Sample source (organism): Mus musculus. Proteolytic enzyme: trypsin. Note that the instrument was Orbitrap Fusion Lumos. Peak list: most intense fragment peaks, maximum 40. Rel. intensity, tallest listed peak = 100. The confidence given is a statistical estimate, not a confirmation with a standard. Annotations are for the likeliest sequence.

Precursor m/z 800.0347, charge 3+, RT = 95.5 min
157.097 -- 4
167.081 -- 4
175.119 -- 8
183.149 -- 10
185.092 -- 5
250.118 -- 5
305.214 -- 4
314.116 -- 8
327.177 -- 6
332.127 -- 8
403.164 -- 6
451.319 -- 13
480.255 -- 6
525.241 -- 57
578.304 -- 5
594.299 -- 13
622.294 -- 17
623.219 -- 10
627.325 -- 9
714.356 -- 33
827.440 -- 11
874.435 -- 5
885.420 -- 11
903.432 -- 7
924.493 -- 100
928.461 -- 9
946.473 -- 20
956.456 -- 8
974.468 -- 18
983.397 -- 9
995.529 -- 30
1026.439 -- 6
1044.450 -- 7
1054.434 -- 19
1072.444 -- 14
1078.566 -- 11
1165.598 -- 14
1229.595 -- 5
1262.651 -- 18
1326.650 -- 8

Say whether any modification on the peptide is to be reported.
Yes. To report: acetylation on the N-terminus, phosphorylation on S5 and oxidation on M13.

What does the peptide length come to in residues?
22 amino acid residues.

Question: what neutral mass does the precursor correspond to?
A neutral mass of 2397.082 Da follows from (m/z − 1.00728) × 3.

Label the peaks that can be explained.
175.12: y1, 480.26: y4, 627.33: y5, 714.36: y6, 827.44: y7, 924.49: y8, 995.53: y9, 1229.60: y11, 1326.65: y12, 327.18: b3, 623.22: b5, 1072.44: b10, 1078.57: y10-CH4SO, 1165.60: y11-CH4SO, 1262.65: y12-CH4SO, 525.24: b5-H3PO4, 622.29: b6-H3PO4, 903.43: b9-H3PO4, 983.40: b9-H2O, 974.47: b10-H3PO4, 1054.43: b10-H2O, 1044.45: a10, 157.10: internal-PS-CO, 167.08: internal-PS-H2O, 185.09: internal-PS, 314.12: internal-PSM(+15.99)-H2O, 332.13: internal-PSM(+15.99), 403.16: internal-APSM(+15.99)

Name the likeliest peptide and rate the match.
1. (+42.01)-AGRES(+79.97)PPPSAPSM(+15.99)APISFGFTR	confident, 99%

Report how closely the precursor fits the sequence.
The m/z should be 800.0348 in theory, so the error is -0.1 ppm.

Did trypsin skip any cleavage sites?
1 missed, following R3.

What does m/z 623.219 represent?
At m/z 623.219 the ion is b5, which denotes the first 5 residues (AGRES), charge 1+.

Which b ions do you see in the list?
b3, b5 and b10.